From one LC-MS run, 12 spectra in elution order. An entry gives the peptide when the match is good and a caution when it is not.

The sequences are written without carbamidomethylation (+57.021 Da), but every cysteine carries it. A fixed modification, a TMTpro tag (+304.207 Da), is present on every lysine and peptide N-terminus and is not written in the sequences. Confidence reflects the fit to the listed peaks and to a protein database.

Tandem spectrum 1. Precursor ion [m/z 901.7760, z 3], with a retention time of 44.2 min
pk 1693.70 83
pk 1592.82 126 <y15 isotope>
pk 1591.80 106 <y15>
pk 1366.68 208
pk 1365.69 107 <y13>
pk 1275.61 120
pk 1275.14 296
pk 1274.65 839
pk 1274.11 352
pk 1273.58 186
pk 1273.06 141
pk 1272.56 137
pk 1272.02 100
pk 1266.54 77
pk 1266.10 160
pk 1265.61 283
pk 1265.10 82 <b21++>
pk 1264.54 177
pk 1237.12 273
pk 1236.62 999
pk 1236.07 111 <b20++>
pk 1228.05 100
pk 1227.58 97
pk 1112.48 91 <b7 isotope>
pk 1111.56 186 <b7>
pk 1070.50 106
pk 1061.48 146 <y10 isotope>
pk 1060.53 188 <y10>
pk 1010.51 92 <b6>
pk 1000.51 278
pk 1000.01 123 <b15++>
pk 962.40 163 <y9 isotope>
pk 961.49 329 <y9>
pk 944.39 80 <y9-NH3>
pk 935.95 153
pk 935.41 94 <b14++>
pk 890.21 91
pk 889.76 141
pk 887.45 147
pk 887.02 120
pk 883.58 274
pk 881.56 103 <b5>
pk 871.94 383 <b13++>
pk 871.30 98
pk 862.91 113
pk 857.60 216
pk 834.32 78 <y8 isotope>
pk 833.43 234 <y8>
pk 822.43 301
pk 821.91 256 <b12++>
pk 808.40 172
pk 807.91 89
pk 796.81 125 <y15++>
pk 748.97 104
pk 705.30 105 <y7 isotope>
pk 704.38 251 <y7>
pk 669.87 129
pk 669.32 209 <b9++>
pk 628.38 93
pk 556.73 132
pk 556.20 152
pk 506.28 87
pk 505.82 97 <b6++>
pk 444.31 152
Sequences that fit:
- RPGEHETPETGFVQESAAQDGR with an M+1 precursor (80%)
- none of these (20%)

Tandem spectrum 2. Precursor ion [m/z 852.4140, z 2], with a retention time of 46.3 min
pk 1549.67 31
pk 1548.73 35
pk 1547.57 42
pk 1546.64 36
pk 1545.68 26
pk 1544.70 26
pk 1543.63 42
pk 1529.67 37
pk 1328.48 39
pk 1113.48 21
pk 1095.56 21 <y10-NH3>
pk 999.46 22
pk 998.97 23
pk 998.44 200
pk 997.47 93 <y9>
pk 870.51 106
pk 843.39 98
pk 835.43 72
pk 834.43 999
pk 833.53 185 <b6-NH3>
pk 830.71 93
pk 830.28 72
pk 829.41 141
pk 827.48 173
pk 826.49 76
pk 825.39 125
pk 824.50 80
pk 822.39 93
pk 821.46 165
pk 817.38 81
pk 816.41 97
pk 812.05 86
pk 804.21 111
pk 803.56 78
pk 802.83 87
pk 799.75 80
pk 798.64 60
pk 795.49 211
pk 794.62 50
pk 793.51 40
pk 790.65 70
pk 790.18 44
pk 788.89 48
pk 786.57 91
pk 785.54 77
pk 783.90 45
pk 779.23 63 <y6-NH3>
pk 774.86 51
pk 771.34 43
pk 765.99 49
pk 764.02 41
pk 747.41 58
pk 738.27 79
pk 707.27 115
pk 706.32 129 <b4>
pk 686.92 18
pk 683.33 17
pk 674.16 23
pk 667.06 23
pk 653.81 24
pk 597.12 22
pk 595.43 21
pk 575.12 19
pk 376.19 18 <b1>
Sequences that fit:
- ANTDGSGELTYDR with an M+1 precursor (30%)
- none of these (70%)

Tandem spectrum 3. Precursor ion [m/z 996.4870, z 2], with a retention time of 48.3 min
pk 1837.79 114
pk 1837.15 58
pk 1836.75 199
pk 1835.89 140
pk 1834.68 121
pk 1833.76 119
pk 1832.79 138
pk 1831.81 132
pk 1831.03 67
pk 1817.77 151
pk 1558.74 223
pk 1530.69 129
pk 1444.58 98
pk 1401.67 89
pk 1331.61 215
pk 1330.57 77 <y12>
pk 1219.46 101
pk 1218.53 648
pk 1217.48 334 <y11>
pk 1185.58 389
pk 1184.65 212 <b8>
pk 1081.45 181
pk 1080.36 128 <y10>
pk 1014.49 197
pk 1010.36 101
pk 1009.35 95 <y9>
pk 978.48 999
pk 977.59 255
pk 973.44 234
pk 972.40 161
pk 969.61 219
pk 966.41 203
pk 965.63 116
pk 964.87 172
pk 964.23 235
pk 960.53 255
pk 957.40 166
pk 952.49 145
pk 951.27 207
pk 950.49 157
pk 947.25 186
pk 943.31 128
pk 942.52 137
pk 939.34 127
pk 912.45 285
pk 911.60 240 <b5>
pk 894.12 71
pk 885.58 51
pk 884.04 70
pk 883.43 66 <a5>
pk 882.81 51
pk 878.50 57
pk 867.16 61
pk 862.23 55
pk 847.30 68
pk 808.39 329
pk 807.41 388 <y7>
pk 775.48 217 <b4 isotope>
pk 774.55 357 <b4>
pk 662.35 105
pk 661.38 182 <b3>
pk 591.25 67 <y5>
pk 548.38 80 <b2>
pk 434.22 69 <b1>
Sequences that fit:
- ENLIHASDSEESAER with an M+1 precursor (99%)
Mods: only the fixed ones
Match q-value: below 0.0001
Protein: Nucleoside diphosphate kinase (ndk, A0A291Q8J3)
Location: 113-127
Protein's organism: Streptomyces formicae
Stretches of unproven order: S7-D8, S9-E10, E11-R15

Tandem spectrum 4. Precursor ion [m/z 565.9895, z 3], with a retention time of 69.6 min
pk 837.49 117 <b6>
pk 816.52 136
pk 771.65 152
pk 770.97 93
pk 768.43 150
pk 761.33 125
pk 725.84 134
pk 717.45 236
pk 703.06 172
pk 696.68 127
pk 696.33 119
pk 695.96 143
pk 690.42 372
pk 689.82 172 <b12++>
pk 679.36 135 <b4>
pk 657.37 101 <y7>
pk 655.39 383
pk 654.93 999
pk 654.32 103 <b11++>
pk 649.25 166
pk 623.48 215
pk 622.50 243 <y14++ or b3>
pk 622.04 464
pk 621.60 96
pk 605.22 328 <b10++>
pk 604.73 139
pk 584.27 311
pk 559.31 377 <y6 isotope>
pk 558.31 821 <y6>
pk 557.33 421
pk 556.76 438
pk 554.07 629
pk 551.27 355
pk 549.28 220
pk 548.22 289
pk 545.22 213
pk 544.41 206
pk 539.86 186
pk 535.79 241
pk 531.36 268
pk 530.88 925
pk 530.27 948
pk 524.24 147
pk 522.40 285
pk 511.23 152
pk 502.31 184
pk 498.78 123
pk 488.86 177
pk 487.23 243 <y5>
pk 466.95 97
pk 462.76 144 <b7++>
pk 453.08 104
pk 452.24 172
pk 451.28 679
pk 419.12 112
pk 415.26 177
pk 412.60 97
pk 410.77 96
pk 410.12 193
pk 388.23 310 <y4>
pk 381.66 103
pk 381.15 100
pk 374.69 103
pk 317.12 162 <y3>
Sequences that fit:
- FLGGSASNVAVAAAR with an M+1 precursor (99%)
Mods: only the fixed ones
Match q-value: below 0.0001
Stretches of unproven order: F1-G4, S5-A6, A13-R15

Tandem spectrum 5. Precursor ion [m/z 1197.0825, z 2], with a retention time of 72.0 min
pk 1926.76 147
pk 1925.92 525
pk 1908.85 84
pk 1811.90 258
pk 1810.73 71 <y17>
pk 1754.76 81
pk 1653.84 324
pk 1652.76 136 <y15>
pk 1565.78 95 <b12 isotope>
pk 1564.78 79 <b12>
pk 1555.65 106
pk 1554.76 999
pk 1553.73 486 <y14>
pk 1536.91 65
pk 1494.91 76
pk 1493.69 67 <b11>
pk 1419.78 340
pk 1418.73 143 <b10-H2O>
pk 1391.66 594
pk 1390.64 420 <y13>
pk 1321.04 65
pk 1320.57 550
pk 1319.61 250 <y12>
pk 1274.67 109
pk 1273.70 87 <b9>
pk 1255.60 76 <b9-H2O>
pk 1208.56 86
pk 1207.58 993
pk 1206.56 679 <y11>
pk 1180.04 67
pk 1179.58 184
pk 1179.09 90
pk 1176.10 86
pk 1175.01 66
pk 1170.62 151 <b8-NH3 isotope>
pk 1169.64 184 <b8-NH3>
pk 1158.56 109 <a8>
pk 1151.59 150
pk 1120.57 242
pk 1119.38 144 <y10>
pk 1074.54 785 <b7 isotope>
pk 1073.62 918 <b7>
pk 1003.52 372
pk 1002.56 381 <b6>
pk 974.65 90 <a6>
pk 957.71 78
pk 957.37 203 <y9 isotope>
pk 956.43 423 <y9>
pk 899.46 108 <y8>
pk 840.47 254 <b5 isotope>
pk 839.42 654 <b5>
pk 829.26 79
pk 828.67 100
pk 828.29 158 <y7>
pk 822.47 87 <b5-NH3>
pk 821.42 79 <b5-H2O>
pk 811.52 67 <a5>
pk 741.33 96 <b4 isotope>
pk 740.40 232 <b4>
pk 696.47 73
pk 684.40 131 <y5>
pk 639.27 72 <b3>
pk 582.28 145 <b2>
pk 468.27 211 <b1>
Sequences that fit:
- YNGTVYAISYGAGSSCVYR with an M+1 precursor (99%)
Mods: only the fixed ones
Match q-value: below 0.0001
Protein: Secreted protein (KY5_2425, A0A291Q7H0)
Location: 77-95
Protein's organism: Streptomyces formicae
Stretches of unproven order: G13-S14, S15-R19

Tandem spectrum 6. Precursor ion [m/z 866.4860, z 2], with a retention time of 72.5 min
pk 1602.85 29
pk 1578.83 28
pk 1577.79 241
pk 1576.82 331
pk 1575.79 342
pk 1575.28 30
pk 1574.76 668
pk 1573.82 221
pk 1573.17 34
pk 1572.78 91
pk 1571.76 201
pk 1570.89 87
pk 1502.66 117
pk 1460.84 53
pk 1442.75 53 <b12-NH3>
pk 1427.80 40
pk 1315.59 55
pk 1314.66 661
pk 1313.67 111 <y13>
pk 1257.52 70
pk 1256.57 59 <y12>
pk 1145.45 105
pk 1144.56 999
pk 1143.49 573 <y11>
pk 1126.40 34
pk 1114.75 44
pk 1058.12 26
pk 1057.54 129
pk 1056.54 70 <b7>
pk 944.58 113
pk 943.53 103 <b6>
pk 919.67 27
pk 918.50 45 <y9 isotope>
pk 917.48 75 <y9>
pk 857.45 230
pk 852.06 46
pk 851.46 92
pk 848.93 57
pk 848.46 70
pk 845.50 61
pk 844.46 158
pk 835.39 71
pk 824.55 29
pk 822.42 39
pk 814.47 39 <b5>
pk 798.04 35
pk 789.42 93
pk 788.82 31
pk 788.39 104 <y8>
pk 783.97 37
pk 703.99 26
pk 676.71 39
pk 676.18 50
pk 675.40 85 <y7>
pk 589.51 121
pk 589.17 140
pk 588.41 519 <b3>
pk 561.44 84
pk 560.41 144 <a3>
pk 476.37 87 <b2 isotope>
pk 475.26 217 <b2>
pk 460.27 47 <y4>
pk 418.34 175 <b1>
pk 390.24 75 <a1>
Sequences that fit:
- LGLPEEIGGTTSPR with an M+1 precursor (99%)
Mods: only the fixed ones
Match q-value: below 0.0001
Stretches of unproven order: P4-E5, G8-T10, T11-R14

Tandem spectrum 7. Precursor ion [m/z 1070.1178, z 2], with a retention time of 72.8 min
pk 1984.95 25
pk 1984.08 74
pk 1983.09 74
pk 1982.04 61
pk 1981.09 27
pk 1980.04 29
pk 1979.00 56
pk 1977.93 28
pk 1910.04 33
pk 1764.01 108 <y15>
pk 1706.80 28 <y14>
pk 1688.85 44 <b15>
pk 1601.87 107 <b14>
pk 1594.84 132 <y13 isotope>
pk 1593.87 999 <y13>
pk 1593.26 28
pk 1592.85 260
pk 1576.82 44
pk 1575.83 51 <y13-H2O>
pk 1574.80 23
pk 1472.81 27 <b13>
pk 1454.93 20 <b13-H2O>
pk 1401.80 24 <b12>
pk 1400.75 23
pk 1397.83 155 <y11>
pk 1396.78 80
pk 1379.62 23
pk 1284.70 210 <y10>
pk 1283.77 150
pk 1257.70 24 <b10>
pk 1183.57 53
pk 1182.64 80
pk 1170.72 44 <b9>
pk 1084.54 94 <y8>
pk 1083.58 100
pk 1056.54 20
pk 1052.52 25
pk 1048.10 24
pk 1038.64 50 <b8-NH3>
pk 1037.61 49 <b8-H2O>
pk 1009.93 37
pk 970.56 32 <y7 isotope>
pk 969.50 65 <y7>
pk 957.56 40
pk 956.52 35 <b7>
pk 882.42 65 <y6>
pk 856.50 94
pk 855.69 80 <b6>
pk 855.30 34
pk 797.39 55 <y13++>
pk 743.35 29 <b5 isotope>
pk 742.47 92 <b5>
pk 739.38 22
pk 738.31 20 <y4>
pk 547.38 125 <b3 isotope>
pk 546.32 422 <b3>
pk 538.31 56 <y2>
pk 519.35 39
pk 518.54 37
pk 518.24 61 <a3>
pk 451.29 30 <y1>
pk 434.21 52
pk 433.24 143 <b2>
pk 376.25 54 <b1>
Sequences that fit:
- AGIPVITVN[+0.9840]SGSAESK (90%)
Mods: deamidation on N9
Protein: Inositol transport system sugar-binding protein (KY5_6626, A0A291QJK5)
Location: 133-148
Protein's organism: Streptomyces formicae
Stretches of unproven order: P4-V5, G11-S12

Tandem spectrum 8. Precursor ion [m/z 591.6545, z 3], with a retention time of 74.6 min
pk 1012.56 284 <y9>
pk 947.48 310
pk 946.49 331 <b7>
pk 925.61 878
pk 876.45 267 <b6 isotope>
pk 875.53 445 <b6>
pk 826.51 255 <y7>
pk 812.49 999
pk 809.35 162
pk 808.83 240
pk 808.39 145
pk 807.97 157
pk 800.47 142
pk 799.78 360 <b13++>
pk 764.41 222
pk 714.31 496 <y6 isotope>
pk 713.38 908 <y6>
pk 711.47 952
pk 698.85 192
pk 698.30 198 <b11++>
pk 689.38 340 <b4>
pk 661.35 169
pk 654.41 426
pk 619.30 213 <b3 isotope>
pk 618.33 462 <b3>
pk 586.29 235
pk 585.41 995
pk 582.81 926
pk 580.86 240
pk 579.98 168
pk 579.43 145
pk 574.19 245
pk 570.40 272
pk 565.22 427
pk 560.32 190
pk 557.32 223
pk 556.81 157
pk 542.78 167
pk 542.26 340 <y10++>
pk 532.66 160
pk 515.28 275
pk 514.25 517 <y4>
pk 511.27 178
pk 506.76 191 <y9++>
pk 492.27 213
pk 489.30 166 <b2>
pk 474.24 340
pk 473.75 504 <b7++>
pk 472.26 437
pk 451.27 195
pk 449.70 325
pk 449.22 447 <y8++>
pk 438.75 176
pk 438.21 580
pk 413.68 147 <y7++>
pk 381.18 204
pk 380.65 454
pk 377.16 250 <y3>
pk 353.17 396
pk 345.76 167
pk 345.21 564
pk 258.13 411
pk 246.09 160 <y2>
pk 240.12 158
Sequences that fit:
- LAEAADALQAHMAR with an M+1 precursor (99%)
Mods: only the fixed ones
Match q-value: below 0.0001
Protein: Transcriptional regulator, TetR family (KY5_6250, A0A291QI83)
Location: 115-128
Protein's organism: Streptomyces formicae
Stretches of unproven order: L1-A2, Q9-A10

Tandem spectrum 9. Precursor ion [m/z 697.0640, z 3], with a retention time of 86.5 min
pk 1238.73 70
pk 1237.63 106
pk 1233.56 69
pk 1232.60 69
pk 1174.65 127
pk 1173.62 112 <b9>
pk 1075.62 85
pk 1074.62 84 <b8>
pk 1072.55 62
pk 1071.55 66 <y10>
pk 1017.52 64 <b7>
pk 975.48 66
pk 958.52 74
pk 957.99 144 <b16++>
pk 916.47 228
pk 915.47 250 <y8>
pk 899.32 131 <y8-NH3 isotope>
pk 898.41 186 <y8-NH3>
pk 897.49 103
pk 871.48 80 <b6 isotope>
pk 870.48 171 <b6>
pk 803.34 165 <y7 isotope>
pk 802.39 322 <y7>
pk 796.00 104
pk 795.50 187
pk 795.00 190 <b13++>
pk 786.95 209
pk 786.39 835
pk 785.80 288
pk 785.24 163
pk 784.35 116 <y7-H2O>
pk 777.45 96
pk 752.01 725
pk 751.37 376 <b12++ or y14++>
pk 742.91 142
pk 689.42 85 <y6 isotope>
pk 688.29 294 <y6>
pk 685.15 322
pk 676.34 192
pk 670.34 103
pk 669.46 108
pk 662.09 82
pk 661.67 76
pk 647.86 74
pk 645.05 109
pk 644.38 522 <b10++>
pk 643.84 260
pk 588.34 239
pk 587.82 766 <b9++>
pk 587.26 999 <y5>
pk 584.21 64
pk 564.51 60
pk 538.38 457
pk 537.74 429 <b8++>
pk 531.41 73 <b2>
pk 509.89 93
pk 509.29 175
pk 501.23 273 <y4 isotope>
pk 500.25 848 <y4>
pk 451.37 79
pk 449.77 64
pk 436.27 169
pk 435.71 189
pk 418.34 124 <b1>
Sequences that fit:
- IIGPNAFGVINTSPEVR with an M+1 precursor (70%)
- IIGPN[+0.9840]AFGVINTSPEVR (30%)
A deamidated peptide is hard to tell from a heavier isotope of the unmodified one.
Protein: Acyl-CoA synthetase (NDP forming) (KY5_5978, A0A291QHK5)
Location: 337-353
Protein's organism: Streptomyces formicae

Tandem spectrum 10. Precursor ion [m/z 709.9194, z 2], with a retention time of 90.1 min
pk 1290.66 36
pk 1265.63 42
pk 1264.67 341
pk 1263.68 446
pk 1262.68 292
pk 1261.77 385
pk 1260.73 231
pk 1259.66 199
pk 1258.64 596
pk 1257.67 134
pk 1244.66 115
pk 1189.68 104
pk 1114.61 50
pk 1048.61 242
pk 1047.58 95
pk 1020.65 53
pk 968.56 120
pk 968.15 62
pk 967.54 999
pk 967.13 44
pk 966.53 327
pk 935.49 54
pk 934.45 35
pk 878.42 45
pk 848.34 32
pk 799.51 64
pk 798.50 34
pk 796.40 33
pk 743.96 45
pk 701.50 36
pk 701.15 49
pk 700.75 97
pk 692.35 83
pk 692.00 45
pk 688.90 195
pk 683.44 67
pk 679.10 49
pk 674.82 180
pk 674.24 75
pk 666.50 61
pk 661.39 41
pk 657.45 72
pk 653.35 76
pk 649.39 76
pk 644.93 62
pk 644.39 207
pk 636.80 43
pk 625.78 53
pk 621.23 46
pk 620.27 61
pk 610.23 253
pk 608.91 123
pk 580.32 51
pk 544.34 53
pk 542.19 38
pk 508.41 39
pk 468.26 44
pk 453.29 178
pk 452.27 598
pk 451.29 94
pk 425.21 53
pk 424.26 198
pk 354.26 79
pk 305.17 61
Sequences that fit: unassigned

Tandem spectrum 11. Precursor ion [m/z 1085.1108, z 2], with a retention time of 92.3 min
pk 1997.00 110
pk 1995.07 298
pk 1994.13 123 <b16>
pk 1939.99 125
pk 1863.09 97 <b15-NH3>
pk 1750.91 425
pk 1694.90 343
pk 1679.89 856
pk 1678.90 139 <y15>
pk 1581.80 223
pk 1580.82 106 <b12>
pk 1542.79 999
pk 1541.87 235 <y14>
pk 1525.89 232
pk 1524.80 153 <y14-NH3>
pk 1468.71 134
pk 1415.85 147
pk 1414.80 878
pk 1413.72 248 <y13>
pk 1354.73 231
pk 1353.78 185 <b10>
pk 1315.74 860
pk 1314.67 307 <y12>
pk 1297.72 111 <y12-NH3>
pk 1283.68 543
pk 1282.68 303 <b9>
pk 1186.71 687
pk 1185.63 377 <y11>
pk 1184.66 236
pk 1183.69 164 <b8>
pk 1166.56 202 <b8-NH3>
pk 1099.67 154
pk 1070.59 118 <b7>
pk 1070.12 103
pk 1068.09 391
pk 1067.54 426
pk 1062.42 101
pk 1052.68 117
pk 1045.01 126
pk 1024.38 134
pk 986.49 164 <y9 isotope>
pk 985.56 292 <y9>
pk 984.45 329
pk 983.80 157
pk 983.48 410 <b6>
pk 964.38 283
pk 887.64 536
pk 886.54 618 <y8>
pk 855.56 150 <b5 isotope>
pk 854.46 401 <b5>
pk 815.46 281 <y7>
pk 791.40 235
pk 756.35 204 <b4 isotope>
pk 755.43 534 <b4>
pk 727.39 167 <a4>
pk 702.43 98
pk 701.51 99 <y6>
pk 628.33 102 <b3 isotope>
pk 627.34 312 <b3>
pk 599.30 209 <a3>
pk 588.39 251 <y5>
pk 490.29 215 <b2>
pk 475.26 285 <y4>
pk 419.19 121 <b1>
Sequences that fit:
- NAHQVESLVANLISVNR with an M+1 precursor (80%)
- NAHQVESLVAN[+0.9840]LISVNR (20%)
A deamidated peptide is hard to tell from a heavier isotope of the unmodified one.
Protein: NADPH-dependent F420 reductase (KY5_2261c, A0A291Q6D1)
Location: 213-229
Protein's organism: Streptomyces formicae

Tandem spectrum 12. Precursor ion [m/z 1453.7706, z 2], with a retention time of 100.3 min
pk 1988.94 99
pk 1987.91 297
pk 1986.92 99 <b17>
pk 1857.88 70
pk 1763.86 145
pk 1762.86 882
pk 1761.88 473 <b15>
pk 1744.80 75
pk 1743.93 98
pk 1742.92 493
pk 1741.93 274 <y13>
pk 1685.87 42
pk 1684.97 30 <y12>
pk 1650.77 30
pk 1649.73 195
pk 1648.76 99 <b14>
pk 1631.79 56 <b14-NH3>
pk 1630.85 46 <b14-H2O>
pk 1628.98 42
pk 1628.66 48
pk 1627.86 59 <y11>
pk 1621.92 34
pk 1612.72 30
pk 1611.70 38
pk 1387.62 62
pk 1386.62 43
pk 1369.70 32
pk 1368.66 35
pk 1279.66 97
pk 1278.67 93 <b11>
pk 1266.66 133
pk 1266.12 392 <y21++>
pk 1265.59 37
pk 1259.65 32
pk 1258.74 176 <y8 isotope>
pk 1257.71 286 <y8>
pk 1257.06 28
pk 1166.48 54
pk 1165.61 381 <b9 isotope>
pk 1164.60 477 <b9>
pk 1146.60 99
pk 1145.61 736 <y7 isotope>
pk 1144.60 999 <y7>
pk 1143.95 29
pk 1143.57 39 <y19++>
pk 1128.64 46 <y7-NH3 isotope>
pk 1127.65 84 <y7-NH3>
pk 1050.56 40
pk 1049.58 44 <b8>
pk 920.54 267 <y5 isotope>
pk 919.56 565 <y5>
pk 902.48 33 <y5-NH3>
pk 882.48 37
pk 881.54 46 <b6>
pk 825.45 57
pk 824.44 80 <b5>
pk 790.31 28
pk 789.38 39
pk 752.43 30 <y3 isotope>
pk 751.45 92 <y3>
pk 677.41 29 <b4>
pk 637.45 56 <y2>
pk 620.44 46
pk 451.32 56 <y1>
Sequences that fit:
- APFGFGPADGGPSWLPQPANWK with an M+1 precursor (90%)
- APFGFGPADGGPSWLPQ[+0.9840]PANWK (5%)
A deamidated peptide is hard to tell from a heavier isotope of the unmodified one.
Mods: only the fixed ones
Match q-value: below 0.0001
Protein: Alpha-glucosidase (KY5_2226, A0A291Q728)
Location: 422-443
Protein's organism: Streptomyces formicae
Stretches of unproven order: P2-F3, P7-A8, P12-W14, P16-Q17, P18-A19

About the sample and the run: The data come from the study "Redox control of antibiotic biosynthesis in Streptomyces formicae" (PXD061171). Sample species: Streptomyces formicae. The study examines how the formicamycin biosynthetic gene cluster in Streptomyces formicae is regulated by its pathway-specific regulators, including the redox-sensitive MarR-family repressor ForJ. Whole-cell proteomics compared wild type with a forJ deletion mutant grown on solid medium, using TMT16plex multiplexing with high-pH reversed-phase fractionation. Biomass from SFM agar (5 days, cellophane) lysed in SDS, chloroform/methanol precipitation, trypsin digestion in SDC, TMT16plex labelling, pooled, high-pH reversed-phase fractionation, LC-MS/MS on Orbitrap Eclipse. The proteins had been digested by trypsin. Instrument and fragmentation method: Orbitrap Eclipse, CID. Low-resolution MS/MS; allow 0.5 m/z on fragment masses.